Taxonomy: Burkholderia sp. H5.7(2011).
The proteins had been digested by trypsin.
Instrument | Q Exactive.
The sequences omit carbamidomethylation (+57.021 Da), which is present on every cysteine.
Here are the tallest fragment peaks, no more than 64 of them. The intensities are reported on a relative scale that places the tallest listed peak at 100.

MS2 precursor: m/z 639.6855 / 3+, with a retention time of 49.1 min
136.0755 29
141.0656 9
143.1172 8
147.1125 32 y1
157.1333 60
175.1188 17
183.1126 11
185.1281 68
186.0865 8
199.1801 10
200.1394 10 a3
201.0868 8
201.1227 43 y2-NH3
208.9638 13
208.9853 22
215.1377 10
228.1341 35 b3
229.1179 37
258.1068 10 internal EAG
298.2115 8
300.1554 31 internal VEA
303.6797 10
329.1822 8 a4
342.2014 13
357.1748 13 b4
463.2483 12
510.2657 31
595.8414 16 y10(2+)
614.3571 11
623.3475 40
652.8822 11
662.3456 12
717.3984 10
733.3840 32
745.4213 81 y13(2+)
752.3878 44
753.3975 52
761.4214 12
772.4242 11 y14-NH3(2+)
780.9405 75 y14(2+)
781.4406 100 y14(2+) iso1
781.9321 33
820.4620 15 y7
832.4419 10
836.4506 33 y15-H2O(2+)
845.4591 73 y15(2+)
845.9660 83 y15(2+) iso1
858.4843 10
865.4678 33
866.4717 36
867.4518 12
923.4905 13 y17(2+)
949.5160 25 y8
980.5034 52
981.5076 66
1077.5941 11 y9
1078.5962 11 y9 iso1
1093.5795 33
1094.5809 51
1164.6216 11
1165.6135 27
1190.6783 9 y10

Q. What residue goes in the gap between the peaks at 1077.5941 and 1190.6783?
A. Gap 113.0842: leucine or isoleucine (L/I), residue mass 113.0841.

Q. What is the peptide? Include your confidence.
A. {"AGVEAGEILKEFRIDAAK": 0.99}

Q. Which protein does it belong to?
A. Large ribosomal subunit protein uL3 (rplC, A0A8I1B5S3, Burkholderia cepacia), residues 72 to 89; the same sequence is also encoded elsewhere (other genes: 1).

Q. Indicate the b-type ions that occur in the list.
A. b3 and b4.